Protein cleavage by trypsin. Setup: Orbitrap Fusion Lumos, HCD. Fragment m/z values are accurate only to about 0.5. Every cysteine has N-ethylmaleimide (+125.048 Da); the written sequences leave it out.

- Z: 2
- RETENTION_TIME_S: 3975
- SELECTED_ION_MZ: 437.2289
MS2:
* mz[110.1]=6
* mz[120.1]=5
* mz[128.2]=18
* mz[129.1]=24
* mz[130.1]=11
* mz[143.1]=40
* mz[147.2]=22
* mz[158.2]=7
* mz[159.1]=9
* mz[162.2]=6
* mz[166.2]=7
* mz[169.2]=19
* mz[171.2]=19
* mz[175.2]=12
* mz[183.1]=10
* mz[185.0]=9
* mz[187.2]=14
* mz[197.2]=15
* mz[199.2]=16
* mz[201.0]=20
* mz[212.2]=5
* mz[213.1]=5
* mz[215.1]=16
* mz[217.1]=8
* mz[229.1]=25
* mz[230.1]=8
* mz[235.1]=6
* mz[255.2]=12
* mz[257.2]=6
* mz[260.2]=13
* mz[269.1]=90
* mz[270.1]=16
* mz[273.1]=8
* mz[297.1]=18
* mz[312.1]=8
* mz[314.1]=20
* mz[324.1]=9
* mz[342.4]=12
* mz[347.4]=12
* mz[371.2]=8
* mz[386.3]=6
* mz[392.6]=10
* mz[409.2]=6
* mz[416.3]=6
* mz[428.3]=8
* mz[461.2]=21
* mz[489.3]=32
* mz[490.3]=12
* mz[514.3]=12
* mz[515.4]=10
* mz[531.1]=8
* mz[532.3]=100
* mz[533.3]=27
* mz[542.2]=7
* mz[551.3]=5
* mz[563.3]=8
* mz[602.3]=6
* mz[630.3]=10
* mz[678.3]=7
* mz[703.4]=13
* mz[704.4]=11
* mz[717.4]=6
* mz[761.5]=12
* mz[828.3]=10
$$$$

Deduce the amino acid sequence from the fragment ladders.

The precursor sits at m/z 437.2289 with charge 2+, so the neutral mass is 872.443 Da.

y ions, from the C-terminus, starting at water plus a proton (19.018):
y1 147.2: +128.2 = K/Q
y2 260.2: +113.0 = L/I
y3 347.4: +87.2 = S
y4 461.2: +113.8 = N
y5 532.3: +71.1 = A
Intact peptide (MH+) less the final y ion: 341.2 = a gap that fits C(+125.05) + L/I (order open)

Partial sequence: <341.2>ANSL(K/Q). L = Leu or Ile.

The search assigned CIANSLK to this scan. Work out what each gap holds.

Gap 341.2 -> C[Nethylmaleimide]I (341.141)
Total: 872.443 Da calculated, 872.443 Da from the precursor.

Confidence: 98%
Annotation: y1-H2O = 129.1, y1 = 147.2, a1 = 201.0, y2 = 260.2, a2 = 314.1, b2-H2O = 324.1, b2 = 342.4, y3 = 347.4, prec-H2O++ = 428.3, y4 = 461.2, y5-H2O = 514.3, y5 = 532.3, y5 isotope = 533.3